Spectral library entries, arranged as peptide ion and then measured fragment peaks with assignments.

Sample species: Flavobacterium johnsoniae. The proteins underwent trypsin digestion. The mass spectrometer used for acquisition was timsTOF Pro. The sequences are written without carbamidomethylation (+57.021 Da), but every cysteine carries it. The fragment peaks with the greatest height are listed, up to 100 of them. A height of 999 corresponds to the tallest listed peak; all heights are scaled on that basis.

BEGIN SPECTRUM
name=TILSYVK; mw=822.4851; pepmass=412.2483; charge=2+
# m/z | Int. | Annotation
223.107 | 61 | 
246.183 | 72 | y(2)
251.105 | 132 | 
252.101 | 59 | 
286.636 | 14 | 
292.123 | 31 | 
312.164 | 18 | 
333.182 | 14 | 
337.206 | 101 | 
341.181 | 41 | 
346.177 | 410 | internal LSY-H2O
364.188 | 100 | internal LSY
370.240 | 91 | 
389.218 | 57 | 
402.237 | 61 | 
409.245 | 281 | y(3)
418.234 | 24 | 
435.240 | 41 | 
435.260 | 73 | 
436.264 | 81 | 
445.244 | 44 | 
464.254 | 36 | 
479.284 | 38 | 
480.529 | 26 | 
491.248 | 102 | 
496.276 | 631 | y(4)
500.816 | 18 | 
506.256 | 28 | 
534.308 | 38 | 
550.334 | 61 | 
550.534 | 17 | 
551.334 | 203 | 
551.374 | 79 | 
551.783 | 16 | 
551.861 | 19 | 
552.337 | 279 | 
565.300 | 30 | 
591.341 | 335 | 
607.310 | 22 | 
609.360 | 999 | y(5)
615.343 | 61 | 
663.403 | 24 | 
664.414 | 79 | 
674.408 | 48 | 
676.338 | 59 | 
687.407 | 60 | 
704.429 | 16 | y(6)-H2O
711.381 | 38 | 
714.374 | 47 | 
721.447 | 32 | 
722.447 | 39 | y(6)
723.442 | 146 | 
END SPECTRUM
How sure: 0.99

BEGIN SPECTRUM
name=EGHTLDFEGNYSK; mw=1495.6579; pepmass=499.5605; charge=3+
# m/z | Int. | Annotation
213.592 | 18 | 
217.093 | 19 | 
234.144 | 18 | y(2)
236.111 | 17 | 
252.109 | 18 | 
262.127 | 47 | 
278.124 | 34 | 
281.087 | 19 | 
283.095 | 45 | 
283.103 | 17 | 
291.168 | 19 | 
301.110 | 57 | 
306.119 | 53 | b(3)-H2O
307.134 | 19 | 
315.648 | 17 | 
317.175 | 16 | 
324.129 | 97 | b(3)
336.148 | 19 | 
349.121 | 16 | 
357.105 | 31 | 
364.201 | 21 | 
376.159 | 16 | 
377.144 | 23 | 
378.155 | 28 | 
379.175 | 59 | 
379.190 | 23 | y(3)-H2O
380.200 | 31 | 
381.223 | 22 | 
388.191 | 23 | 
389.157 | 103 | 
389.184 | 16 | 
397.208 | 168 | y(3)
401.145 | 17 | 
401.678 | 26 | 
407.167 | 130 | b(4)-H2O
407.191 | 18 | 
409.216 | 16 | internal GHTL
417.221 | 14 | 
425.178 | 113 | b(4)
426.149 | 21 | 
448.230 | 38 | 
449.206 | 29 | 
459.228 | 17 | 
460.194 | 23 | 
467.223 | 102 | internal HTLD
473.278 | 18 | 
476.221 | 15 | 
491.592 | 22 | 
492.252 | 56 | 
494.213 | 31 | 
494.226 | 34 | y(4)-NH3
501.231 | 21 | 
502.241 | 88 | 
510.265 | 35 | a(5)
511.248 | 112 | y(4)
520.252 | 180 | b(5)-H2O
524.246 | 24 | 
527.221 | 20 | 
533.222 | 23 | 
534.197 | 25 | 
534.229 | 31 | 
538.262 | 66 | b(5)
540.198 | 18 | 
544.214 | 16 | 
568.273 | 999 | y(5)
570.264 | 42 | 
575.227 | 21 | 
583.245 | 19 | 
607.277 | 28 | 
617.266 | 59 | 
624.296 | 17 | 
635.277 | 514 | b(6)-H2O
644.268 | 23 | 
653.287 | 619 | b(6)
669.269 | 17 | 
671.313 | 25 | 
675.802 | 19 | y(12)-NH3²⁺
679.301 | 348 | y(6)-H2O
680.363 | 17 | 
681.272 | 15 | 
687.268 | 41 | 
697.313 | 391 | y(6)
698.367 | 26 | 
754.353 | 29 | 
756.331 | 17 | 
756.352 | 20 | 
765.334 | 20 | 
772.363 | 162 | a(7)
782.345 | 199 | b(7)-H2O
800.329 | 17 | 
800.358 | 251 | b(7)
826.370 | 37 | y(7)-H2O
836.363 | 27 | 
844.376 | 203 | y(7)
858.417 | 23 | 
902.396 | 15 | 
959.401 | 18 | y(8)
969.420 | 25 | 
1100.445 | 17 | 
1100.471 | 116 | b(10)
END SPECTRUM
How sure: 0.99

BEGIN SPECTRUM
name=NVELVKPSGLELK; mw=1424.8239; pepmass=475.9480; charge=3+
# m/z | Int. | Annotation
215.142 | 30 | 
235.180 | 19 | 
238.119 | 25 | 
241.116 | 18 | 
243.129 | 28 | 
243.183 | 37 | 
243.190 | 20 | 
259.143 | 30 | 
260.119 | 26 | 
260.194 | 83 | y(2)
284.121 | 15 | 
296.126 | 22 | 
306.219 | 18 | 
309.105 | 15 | 
326.138 | 22 | b(3)-NH3
326.206 | 16 | 
327.202 | 47 | 
335.208 | 16 | 
341.181 | 18 | 
342.198 | 17 | 
343.161 | 37 | b(3)
350.225 | 15 | 
352.187 | 101 | 
355.196 | 49 | internal PSGL
359.706 | 21 | 
371.228 | 51 | y(3)-H2O
372.222 | 57 | y(7)²⁺
372.716 | 43 | 
387.186 | 62 | internal SGLE
389.242 | 52 | y(3)
394.195 | 28 | 
395.271 | 15 | 
422.191 | 49 | 
428.248 | 20 | 
434.206 | 22 | 
438.232 | 21 | b(4)-H2O
441.596 | 26 | 
442.751 | 22 | 
451.259 | 58 | 
452.251 | 17 | 
455.246 | 31 | 
459.592 | 18 | 
464.612 | 28 | 
466.235 | 16 | 
483.293 | 46 | 
484.238 | 172 | internal PSGLE
489.786 | 19 | 
501.281 | 15 | 
502.318 | 33 | y(4)
504.292 | 21 | 
509.786 | 17 | 
521.261 | 21 | 
522.308 | 18 | 
525.247 | 22 | 
531.790 | 37 | 
541.335 | 29 | y(5)-H2O
542.844 | 48 | 
549.335 | 24 | 
551.322 | 17 | 
559.341 | 18 | y(5)
564.321 | 17 | 
565.338 | 16 | 
566.791 | 18 | 
567.343 | 19 | 
569.330 | 49 | 
596.335 | 17 | 
597.326 | 136 | internal PSGLEL
598.875 | 20 | 
599.313 | 17 | 
611.856 | 16 | 
612.332 | 139 | 
613.350 | 17 | 
615.335 | 37 | 
625.369 | 15 | 
628.362 | 23 | y(6)-H2O
639.355 | 20 | 
646.376 | 213 | y(6)
661.889 | 77 | 
680.396 | 15 | 
696.398 | 21 | 
704.440 | 22 | 
712.413 | 48 | 
725.420 | 101 | y(7)-H2O
726.365 | 22 | 
743.429 | 999 | y(7)
744.454 | 21 | 
796.487 | 44 | 
806.468 | 24 | 
820.462 | 29 | 
825.489 | 24 | 
871.524 | 368 | y(8)
933.544 | 21 | 
935.527 | 58 | 
970.558 | 15 | 
970.597 | 124 | y(9)
971.619 | 28 | 
980.575 | 39 | 
1194.708 | 188 | y(11)-H2O
1212.725 | 184 | y(11)
1391.778 | 70 | 
END SPECTRUM
How sure: 0.99

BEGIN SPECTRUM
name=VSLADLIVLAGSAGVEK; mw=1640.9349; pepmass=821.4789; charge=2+
# m/z | Int. | Annotation
270.122 | 29 | 
272.161 | 47 | internal SLA
273.118 | 46 | internal GSAG
282.176 | 29 | 
300.153 | 73 | internal LAD
304.156 | 38 | 
342.164 | 33 | 
343.237 | 49 | a(4)
357.179 | 34 | internal AGVE
368.253 | 67 | 
369.175 | 108 | 
371.226 | 52 | b(4)
387.185 | 147 | internal SLAD
395.265 | 47 | 
413.237 | 90 | internal LADL
425.278 | 50 | 
425.314 | 40 | 
429.235 | 67 | 
432.245 | 183 | y(4)
436.255 | 48 | 
455.229 | 40 | 
460.288 | 36 | 
468.254 | 126 | b(5)-H2O
482.264 | 272 | 
483.209 | 57 | 
484.278 | 64 | 
486.252 | 281 | b(5)
500.253 | 34 | 
500.268 | 70 | 
502.274 | 45 | 
503.282 | 100 | y(5)
511.300 | 31 | 
514.308 | 35 | 
526.322 | 37 | 
527.336 | 125 | 
529.307 | 71 | 
536.308 | 53 | 
538.389 | 33 | 
554.319 | 29 | 
554.360 | 69 | 
571.291 | 50 | 
581.333 | 364 | b(6)-H2O
590.318 | 83 | y(6)
591.309 | 157 | 
593.315 | 47 | 
595.342 | 102 | 
597.364 | 51 | 
599.340 | 170 | b(6)
600.339 | 180 | 
602.317 | 47 | 
602.340 | 42 | 
613.363 | 168 | 
639.414 | 41 | 
647.338 | 999 | y(7)
648.354 | 80 | 
654.412 | 112 | 
666.421 | 43 | 
680.371 | 49 | 
682.361 | 63 | 
686.378 | 47 | 
694.413 | 344 | b(7)-H2O
698.399 | 69 | 
699.427 | 89 | 
706.843 | 76 | 
710.380 | 37 | 
712.426 | 531 | b(7)
718.371 | 416 | y(8)
719.374 | 459 | 
720.341 | 33 | 
778.315 | 37 | 
783.486 | 60 | 
793.417 | 81 | 
793.481 | 174 | b(8)-H2O
811.498 | 485 | b(8)
814.401 | 42 | 
825.508 | 63 | 
831.419 | 83 | 
831.458 | 715 | y(9)
833.487 | 116 | 
858.969 | 60 | 
865.502 | 40 | 
882.522 | 37 | 
883.532 | 88 | 
897.584 | 50 | 
901.445 | 34 | 
909.574 | 44 | 
924.581 | 228 | b(9)
930.528 | 943 | y(10)
938.998 | 37 | 
995.615 | 148 | b(10)
1007.616 | 46 | 
1043.606 | 687 | y(11)
1121.673 | 31 | b(12)-H2O
1130.617 | 34 | 
1157.705 | 55 | 
1257.738 | 31 | 
1271.723 | 50 | y(13)
1272.738 | 59 | 
1343.766 | 98 | 
1343.809 | 38 | 
END SPECTRUM
How sure: 0.99